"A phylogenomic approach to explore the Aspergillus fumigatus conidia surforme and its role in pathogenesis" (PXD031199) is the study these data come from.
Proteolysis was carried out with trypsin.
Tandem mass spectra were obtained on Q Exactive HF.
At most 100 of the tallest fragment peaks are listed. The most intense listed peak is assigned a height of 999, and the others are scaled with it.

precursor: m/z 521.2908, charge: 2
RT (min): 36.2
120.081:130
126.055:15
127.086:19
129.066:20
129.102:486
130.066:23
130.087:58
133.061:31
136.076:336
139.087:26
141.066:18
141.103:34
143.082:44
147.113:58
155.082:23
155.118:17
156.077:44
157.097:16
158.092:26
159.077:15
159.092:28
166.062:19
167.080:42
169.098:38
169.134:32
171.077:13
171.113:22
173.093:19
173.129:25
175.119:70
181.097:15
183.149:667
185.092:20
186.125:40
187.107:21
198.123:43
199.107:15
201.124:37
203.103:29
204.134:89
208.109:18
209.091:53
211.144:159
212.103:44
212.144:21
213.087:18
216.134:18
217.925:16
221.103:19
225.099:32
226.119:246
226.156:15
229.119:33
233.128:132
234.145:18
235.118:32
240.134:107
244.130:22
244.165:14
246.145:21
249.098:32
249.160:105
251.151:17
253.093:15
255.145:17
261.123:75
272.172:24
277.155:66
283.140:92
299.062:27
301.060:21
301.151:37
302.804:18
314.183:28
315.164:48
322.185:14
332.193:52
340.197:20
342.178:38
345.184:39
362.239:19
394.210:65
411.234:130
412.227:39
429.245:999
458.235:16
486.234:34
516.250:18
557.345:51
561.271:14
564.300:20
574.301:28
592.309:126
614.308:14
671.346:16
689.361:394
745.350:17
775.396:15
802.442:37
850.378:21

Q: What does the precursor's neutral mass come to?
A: Taking the proton mass 1.00728 off the m/z and then multiplying by 2 gives 1040.567 Da.

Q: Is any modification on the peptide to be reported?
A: Modifications to report: none.

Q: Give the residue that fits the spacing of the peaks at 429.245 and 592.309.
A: Observed difference: 163.064. Matching residue: tyrosine (Y). Residue mass: 163.063.

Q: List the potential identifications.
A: AAPLPYPQGK
Certainty: almost certain

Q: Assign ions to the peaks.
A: y4 = 429.245, y1-H2O = 129.102, y6 = 689.361, imm Y = 136.076, y4-H2O = 411.234, y5 = 592.309, b3 = 240.134, internal PQG = 283.140, y2 = 204.134, y1-NH3 = 130.087, y1 = 147.113, y3 = 332.193, y3-NH3 = 315.164, b2 = 143.082, y2-H2O = 186.125, y6²⁺ = 345.184, y7 = 802.442, internal PYPQ = 486.234, y3-H2O = 314.183, y2-NH3 = 187.107